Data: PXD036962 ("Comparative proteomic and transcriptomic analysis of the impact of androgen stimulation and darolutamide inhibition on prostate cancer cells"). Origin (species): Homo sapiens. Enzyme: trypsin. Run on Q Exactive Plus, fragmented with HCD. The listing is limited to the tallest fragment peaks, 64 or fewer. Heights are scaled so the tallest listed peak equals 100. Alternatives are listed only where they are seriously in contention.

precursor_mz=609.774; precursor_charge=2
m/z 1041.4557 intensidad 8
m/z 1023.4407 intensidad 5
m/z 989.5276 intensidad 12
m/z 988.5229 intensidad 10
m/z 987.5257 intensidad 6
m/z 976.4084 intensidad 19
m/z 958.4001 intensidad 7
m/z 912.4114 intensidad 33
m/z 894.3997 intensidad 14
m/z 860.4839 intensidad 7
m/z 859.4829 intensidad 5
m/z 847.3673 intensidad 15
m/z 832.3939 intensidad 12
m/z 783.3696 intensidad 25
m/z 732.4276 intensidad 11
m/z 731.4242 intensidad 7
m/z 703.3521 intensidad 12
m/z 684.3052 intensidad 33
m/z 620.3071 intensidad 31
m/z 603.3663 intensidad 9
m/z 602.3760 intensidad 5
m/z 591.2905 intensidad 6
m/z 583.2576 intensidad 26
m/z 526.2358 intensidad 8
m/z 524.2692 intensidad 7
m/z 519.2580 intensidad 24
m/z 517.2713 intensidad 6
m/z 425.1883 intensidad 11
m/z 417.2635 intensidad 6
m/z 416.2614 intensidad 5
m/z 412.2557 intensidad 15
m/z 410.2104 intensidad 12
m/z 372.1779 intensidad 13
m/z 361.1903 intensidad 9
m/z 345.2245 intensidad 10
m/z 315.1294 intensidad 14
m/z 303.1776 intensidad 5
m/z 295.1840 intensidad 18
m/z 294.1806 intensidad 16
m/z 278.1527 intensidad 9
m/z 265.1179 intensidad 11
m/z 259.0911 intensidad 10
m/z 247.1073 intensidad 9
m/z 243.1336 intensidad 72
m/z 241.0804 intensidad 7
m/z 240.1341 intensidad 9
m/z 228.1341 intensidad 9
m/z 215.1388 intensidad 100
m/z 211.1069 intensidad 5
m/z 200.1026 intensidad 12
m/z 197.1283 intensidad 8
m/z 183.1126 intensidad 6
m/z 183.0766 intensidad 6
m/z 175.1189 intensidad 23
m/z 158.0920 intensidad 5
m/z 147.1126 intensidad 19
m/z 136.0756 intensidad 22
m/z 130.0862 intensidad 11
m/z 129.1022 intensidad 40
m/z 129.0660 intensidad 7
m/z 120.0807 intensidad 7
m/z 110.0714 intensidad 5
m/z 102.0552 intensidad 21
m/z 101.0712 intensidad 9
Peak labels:
y(1)	147.11
y(2)	278.15
y(3)	425.19
y(4)	526.24
y(5)	583.26
y(6)	684.31
y(7)	847.37
y(8)	976.41
b(2)	243.13
b(3)	372.18
y(1)-H2O	129.10
y(1)-NH3	130.09
y(3)-CH4SO	361.19
y(5)-CH4SO	519.26
y(6)-CH4SO	620.31
y(7)-CH4SO	783.37
y(8)-CH4SO	912.41
y(8)-H2O	958.40
y(9)-CH4SO	1041.46
a(2)	215.14
immonium E	102.06
immonium Y	136.08
What it could be:
* LEEYTGTM[+15.9949]MK	probable, 90%
* LEEYTGTMM[+15.9949]K	unlikely, 5%
Elemental formula: C51H83N11O19S2 | Calculated mass: 1217.5308 Da | Share of listed intensity explained: 59% | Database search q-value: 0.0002 | Protein: Secretagogin (SCGN, O76038) | Position in protein: 150-159 | Protein's organism: Homo sapiens